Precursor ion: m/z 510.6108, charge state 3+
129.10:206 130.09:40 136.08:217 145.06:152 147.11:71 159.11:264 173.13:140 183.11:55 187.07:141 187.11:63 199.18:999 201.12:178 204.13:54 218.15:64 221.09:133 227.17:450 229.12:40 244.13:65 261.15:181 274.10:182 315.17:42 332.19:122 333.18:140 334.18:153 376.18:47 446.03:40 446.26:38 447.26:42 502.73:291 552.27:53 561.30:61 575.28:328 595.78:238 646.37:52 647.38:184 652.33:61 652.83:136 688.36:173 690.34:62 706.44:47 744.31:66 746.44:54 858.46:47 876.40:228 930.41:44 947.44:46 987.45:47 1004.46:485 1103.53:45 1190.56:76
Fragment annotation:
y1 +K: 147.11
y2 +N: 261.15
y3 +D: 376.18
y5 +GK: 561.30
y6 +E: 690.34
y8 +GE: 876.40
y9 +A: 947.44
y10 +G: 1004.46
y10 2+: 502.73
y11 +V: 1103.53
y11 2+: 552.27
y12 +S: 1190.56
y12 2+: 595.78
y13 2+ +I: 652.33
b2 +II: 227.17
y1-H2O: 129.10
y1-NH3: 130.09
y2-NH3: 244.13
y9-NH3: 930.41
a2: 199.18
int. SV-CO: 159.11
int. IS-CO: 173.13
int. IS-H2O: 183.11
int. GE: 187.07
int. SV: 187.11
int. IS: 201.12
int. EGK: 315.17
ID: IIISVGAGEEGKDNK (99%)
Theoretical neutral mass: 1528.8097 Da
Mass error: +0.6 ppm
Bond coverage: 11 of 14
Neutral mass: 1528.811 Da
Order taken from the database: G8-E9, G11-K12

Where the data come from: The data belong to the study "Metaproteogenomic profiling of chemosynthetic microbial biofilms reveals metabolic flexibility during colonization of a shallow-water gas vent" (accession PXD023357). Sample details: organism: microbial mat metagenome (Epsilon- and Gammaproteobacteria); material: filamentous microbial biofilm; setting: shallow-water marine gas vent, about 3 m depth; extract: total protein, Laemmli buffer and urea, in-gel trypsin digest; method: label-free nanoLC-MS/MS, C18, Q Exactive HF, data-dependent acquisition. Proteins were proteolysed with trypsin.